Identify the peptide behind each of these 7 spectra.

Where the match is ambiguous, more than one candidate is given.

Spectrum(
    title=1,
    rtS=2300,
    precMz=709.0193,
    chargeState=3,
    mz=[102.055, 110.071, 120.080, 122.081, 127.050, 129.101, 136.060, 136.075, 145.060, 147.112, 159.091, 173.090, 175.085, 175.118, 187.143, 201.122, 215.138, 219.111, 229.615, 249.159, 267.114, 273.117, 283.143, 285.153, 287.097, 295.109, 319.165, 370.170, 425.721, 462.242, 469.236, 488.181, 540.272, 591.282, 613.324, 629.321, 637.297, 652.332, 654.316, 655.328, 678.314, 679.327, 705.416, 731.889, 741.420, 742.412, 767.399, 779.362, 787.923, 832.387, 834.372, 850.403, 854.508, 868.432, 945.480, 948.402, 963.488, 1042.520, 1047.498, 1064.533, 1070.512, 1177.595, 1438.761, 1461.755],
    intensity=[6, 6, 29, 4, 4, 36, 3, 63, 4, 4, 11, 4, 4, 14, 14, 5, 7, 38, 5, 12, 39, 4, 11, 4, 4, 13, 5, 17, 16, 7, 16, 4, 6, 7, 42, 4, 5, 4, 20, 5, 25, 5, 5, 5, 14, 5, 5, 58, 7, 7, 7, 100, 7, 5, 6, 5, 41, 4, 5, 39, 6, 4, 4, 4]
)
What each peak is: 102.06: E immonium, 127.05: int SG-18, 136.08: Y immonium, 145.06: int SG, 159.09: W immonium, 173.09: int AT, 175.12: y1, 187.14: int IT-28, 215.14: int IT, 267.11: a2, 273.12: int SGGA, 285.15: int VAN, 295.11: b2, 370.17: int PSGGA, 462.24: y3, 469.24: int PSGGAV, 591.28: y4, 678.31: y5, 779.36: y6, 832.39: y7-18, 834.37: b9, 850.40: y7, 945.48: y8-18, 948.40: b10, 963.49: y8, 1047.50: y9-17, 1064.53: y9, 1177.60: y10, 1461.76: y13
Best hit: YMPSGGAVANITIATSETWR [high]
Monoisotopic mass: 2124.0310 Da
Cleavages seen: 12 of 19
Residues whose order the peaks leave open: Y1-M2, P3-A7, V8-A9, T18-W19

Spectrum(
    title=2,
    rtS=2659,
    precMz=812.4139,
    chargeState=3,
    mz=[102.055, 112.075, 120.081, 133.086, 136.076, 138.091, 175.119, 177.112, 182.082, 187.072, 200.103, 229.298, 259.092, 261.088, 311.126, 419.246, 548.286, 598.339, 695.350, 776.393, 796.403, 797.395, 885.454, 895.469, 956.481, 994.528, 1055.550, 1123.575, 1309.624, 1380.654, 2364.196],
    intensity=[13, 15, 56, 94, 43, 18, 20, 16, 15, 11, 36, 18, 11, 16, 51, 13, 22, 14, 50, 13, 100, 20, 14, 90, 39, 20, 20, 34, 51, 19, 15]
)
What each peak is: 102.06: E immonium, 120.08: F immonium, 175.12: y1, 187.07: int GE, 200.10: b2, 259.09: int EE, 419.25: y3, 548.29: y4, 695.35: y5, 796.40: y6, 885.45: b8, 895.47: y7, 956.48: b9, 994.53: y8, 1055.55: b10, 1123.58: y9, 1309.62: y11, 2364.20: y21
Best hit: AQAQMIELAVAGEEVVTFELMR [high]
Monoisotopic mass: 2434.2236 Da
Cleavages seen: 14 of 21
Residues whose order the peaks leave open: A3-L8, G12-E13, L20-M21

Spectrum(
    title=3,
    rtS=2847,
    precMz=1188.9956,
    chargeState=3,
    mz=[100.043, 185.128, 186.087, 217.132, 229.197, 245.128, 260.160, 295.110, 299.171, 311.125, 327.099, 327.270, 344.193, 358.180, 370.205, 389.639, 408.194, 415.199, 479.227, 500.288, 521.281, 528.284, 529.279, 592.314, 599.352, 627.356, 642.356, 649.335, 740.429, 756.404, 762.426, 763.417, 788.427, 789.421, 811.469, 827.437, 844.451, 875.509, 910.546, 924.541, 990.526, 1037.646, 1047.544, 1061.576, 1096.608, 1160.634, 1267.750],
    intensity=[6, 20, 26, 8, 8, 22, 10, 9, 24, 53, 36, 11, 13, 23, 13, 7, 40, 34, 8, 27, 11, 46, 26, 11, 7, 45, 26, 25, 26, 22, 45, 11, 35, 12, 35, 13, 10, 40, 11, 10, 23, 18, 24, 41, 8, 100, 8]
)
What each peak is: 260.16: y3, 295.11: b2, 299.17: int GQL, 344.19: b3-64, 358.18: int PM[+15.9949]I, 370.21: y4-18, 408.19: b3, 415.20: int AVPM[+15.9949], 521.28: b4, 528.28: int PM[+15.9949]IGI, 529.28: int PFVGQ, 592.31: b5, 627.36: int PM[+15.9949]IGIV, 642.36: int PFVGQL, 649.34: b6, 762.43: b7, 788.43: y8, 875.51: b8, 990.53: b9, 1160.63: b11
Best hit: M[+15.9949]FIIAGLLDAVPM[+15.9949]IGIVIALLFTFANPFVGQLAG [fairly high]
Monoisotopic mass: 3563.9540 Da
Cleavages seen: 11 of 33
Residues whose order the peaks leave open: M1-F2, A10-V11, P12-N26, P27-Q31, L32-G34

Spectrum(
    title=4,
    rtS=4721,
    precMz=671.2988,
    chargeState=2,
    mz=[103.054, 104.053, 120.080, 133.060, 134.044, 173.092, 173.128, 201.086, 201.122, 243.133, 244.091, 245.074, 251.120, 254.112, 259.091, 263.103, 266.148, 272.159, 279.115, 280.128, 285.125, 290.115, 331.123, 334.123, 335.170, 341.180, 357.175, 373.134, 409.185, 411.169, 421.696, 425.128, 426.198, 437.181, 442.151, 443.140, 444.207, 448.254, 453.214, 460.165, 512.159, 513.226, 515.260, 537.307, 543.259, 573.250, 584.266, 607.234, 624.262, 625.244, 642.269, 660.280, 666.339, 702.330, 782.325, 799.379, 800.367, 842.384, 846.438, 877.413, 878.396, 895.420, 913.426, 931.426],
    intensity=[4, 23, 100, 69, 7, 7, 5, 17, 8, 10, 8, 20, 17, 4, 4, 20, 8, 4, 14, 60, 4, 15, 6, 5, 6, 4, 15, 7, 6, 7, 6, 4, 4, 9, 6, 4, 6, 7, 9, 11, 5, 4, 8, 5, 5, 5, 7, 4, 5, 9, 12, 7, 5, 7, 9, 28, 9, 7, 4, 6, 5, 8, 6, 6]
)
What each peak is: 104.05: M immonium, 120.08: F immonium, 133.06: y1, 173.13: a2, 201.12: b2, 244.09: int NE, 251.12: int MF-28, 259.09: int EE, 263.10: y2-17, 272.16: int ISA, 279.12: int MF, 280.13: y2, 290.12: int SAM, 331.12: int SNE, 373.13: int NEE, 411.17: y3, 426.20: b4-18, 437.18: int SAMF, 444.21: b4, 460.17: int SNEE, 573.25: b5, 642.27: b6-18, 660.28: b6, 842.38: b8-18, 913.43: b9-18, 931.43: b9
Best hit: ISNEESISAMFN [fairly high]
Monoisotopic mass: 1340.5918 Da
Cleavages seen: 7 of 11
Residues whose order the peaks leave open: I1-S2, N3-E4, I7-A9

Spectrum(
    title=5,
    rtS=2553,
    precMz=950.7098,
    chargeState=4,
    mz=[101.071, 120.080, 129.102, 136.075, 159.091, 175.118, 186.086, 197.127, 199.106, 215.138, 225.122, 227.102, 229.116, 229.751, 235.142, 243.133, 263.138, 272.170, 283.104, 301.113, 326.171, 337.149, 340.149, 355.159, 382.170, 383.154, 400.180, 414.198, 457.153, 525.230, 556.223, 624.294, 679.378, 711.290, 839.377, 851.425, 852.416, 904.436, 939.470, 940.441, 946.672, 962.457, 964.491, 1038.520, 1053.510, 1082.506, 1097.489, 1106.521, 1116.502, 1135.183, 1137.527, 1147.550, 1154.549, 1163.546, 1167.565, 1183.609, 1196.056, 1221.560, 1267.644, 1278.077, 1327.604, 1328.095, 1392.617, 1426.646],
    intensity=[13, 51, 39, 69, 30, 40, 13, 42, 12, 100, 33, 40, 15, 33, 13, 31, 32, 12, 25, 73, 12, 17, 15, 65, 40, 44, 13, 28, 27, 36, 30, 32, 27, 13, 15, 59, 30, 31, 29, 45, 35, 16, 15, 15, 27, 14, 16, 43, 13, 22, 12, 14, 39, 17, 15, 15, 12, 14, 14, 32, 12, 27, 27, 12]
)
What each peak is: 101.07: Q immonium, 120.08: F immonium, 136.08: Y immonium, 175.12: y1, 215.14: a2, 225.12: b2-18, 243.13: b2, 301.11: int DGQ, 340.15: b3-18, 400.18: int DGQV, 414.20: int IDGQ, 525.23: b5-18, 624.29: b6-18, 679.38: y5, 851.43: y7, 904.44: b8, 964.49: y8, 1053.51: y27^3+, 1106.52: y19^2+, 1154.55: y20-18^2+, 1163.55: y20^2+, 1278.08: y22^2+, 1327.60: y23^2+, 1328.10: y23^2+ isotope
Best hit: EIDGQVYVIEVNDNPSIDHHVEDAFLGDLLYDR [fairly high]
Monoisotopic mass: 3798.8013 Da
Cleavages seen: 11 of 32
Residues whose order the peaks leave open: E1-I2, D3-V6, Y7-V8, I9-E10, N12-D13, P15-F25, G27-D28, L29-D32

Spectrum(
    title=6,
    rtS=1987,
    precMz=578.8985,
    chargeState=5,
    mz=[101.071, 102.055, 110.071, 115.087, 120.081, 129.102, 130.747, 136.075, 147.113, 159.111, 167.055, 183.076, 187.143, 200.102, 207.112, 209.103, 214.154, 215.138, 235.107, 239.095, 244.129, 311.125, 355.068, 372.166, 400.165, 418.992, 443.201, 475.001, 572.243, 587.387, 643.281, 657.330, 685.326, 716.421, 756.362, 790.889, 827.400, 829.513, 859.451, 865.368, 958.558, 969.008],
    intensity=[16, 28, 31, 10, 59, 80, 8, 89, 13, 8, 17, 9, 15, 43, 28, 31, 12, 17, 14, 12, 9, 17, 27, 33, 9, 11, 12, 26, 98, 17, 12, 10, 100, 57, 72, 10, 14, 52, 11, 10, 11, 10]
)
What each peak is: 101.07: Q immonium, 102.06: E immonium, 110.07: H immonium, 129.10: y1-18, 136.08: Y immonium, 147.11: y1, 200.10: int AQ, 207.11: int YA-28, 209.10: b2, 235.11: int YA, 244.13: int DK, 372.17: b3, 443.20: b4, 572.24: b5, 587.39: y5, 657.33: a6, 685.33: b6, 716.42: y6, 756.36: b7, 827.40: b8, 829.51: y7, 958.56: y8
Best hit: AHYAELAAQIDKTGAYNDEIEAQLKK [fairly high]
Monoisotopic mass: 2889.4509 Da
Cleavages seen: 12 of 25
Residues whose order the peaks leave open: A1-H2, Q9-D18, A22-K25

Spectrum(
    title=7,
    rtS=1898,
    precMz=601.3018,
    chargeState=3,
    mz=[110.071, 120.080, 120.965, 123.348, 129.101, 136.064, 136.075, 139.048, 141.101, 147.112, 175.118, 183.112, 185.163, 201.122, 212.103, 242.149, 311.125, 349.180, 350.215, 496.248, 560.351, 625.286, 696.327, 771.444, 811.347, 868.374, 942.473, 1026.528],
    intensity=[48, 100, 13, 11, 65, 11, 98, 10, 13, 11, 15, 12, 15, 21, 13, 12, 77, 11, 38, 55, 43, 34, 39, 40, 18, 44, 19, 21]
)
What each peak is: 110.07: H immonium, 120.08: F immonium, 136.08: Y immonium, 175.12: y1, 185.16: a2, 212.10: int PN, 349.18: y3, 350.22: b3, 496.25: y4, 560.35: b5, 625.29: y5, 696.33: y6, 771.44: b7, 811.35: y7, 868.37: y8
Best hit: LVHPIPNYGDAEFSSR [high]
Monoisotopic mass: 1800.8795 Da
Cleavages seen: 10 of 15
Residues whose order the peaks leave open: L1-H3, P4-I5, P6-N7

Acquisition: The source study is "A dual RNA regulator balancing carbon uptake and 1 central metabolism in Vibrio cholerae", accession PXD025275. The sample originates from Vibrio cholerae O1 biovar El Tor str. N16961. Recorded for this sample: material: cell lysate immunoprecipitate; genotype: wild type with empty vector control; treatment: anti-FLAG pull-down; medium: LB; time: mid-log phase. Protease for the digest: trypsin. Setup: Q Exactive Plus, HCD.